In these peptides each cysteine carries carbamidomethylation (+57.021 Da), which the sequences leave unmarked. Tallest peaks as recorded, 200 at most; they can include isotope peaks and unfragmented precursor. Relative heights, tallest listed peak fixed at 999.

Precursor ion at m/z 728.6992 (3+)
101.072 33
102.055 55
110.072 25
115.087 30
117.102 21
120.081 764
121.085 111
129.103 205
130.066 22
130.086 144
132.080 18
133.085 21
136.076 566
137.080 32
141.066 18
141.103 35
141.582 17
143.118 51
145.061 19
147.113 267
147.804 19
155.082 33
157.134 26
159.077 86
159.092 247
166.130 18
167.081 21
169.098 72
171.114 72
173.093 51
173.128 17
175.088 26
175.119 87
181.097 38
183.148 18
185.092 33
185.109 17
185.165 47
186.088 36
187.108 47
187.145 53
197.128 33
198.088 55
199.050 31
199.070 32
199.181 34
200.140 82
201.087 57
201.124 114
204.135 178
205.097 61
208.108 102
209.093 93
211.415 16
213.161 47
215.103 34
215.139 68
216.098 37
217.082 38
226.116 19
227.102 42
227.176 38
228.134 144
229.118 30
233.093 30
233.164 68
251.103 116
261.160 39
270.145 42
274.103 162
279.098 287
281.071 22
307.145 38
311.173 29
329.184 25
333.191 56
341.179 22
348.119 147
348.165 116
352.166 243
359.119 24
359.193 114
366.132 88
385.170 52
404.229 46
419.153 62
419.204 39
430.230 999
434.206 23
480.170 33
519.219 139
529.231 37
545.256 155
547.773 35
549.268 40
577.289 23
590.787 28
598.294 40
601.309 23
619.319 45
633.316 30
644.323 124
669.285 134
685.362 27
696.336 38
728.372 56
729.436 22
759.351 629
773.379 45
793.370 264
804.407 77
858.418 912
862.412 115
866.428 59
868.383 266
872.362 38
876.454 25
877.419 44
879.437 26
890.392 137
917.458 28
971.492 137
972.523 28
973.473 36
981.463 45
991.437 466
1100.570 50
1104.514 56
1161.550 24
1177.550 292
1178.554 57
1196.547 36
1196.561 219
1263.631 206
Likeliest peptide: QPPKDFGDLNTLVDVDPEGK - fairly high, 90%
Mods: none
Share of listed intensity explained: 50%
Bond coverage: 9 of 19
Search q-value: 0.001
Order taken from the database: Q1-P2, P3-T11, P17-E18
Fragment ions: 430.230 = y4, 858.418 = y8, 120.081 = Imm-F, 759.351 = y7, 147.113 = y1, 868.383 = b8-NH3, 1196.561 = b11-NH3, 129.103 = y1-H2O, 204.135 = y2, 545.256 = y5, 228.134 = internal LN, 130.086 = y1-NH3, 971.492 = y9, 644.323 = y6, 201.124 = internal DL-CO, 121.085 = Imm-F 13C, 208.108 = b2-H2O, 209.093 = b2-NH3, 200.140 = internal LN-CO, 215.139 = internal TL, 205.097 = internal FG, 198.088 = internal NT-H2O, 102.055 = Imm-E, 187.145 = internal TL-CO, 213.161 = internal LV, 187.108 = y2-NH3, 185.165 = internal LV-CO, 981.463 = b9-NH3, 227.102 = internal PE, 598.294 = b11-H2O^2+, 549.268 = b5-NH3, 696.336 = b6-NH3, 216.098 = internal NT, 547.773 = b10-H2O^2+, 215.103 = internal VD, 197.128 = internal TL-H2O, 101.072 = a1, 229.118 = internal DL, 311.173 = internal LNT-H2O, 917.458 = b17-H2O^2+, 329.184 = internal LNT, 434.206 = b8-H2O^2+, 341.179 = internal PKD, 226.116 = b2

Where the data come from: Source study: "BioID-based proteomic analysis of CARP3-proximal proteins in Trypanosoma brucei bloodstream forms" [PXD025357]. The sample was prepared from Trypanosoma brucei. The digestion used trypsin. Data acquired on Q Exactive. Note that fragments of known charge are reported as if singly charged.